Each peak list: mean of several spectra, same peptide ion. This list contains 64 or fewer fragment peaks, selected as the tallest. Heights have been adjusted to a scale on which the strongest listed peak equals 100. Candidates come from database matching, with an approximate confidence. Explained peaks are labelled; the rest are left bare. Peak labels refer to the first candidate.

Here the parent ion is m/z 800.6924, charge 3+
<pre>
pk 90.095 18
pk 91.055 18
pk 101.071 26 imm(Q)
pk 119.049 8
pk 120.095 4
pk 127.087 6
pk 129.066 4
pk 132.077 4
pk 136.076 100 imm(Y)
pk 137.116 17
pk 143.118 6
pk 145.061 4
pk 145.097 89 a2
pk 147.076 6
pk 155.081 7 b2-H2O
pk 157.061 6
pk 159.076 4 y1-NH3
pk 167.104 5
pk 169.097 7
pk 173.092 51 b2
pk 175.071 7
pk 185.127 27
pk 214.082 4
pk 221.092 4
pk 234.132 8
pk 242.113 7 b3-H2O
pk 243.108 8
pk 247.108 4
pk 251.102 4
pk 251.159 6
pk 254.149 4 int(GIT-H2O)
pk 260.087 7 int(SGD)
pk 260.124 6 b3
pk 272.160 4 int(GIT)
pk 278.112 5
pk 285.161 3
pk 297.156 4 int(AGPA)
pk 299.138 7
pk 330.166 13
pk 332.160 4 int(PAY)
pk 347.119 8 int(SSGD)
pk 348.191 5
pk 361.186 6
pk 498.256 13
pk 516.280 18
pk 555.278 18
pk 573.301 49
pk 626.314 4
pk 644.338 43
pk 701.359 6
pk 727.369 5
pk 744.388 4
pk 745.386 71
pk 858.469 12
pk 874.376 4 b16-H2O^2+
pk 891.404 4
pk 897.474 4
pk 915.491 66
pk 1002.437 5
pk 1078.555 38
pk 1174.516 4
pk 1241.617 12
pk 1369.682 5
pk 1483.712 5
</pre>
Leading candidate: TASSGDYN[Deamidated]K[Deamidated]NQYYGITAGPAYR[Deamidated]
Est. probability: 0.20
Runners-up: TASSGDYNK[Deamidated]N[Deamidated]QYYGITAGPAYR[Deamidated] (confidence 0.15); TASSGDYNK[Deamidated]NQ[Deamidated]YYGITAGPAYR[Deamidated] (confidence 0.10); TASSGDYN[Deamidated]K[Deamidated]N[Deamidated]QYYGITAGPAYR (confidence 0.05); another sequence or form (confidence 0.50)
These differ only in where the modification sits.

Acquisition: The sample was sourced from Escherichia coli. These are HCD spectra.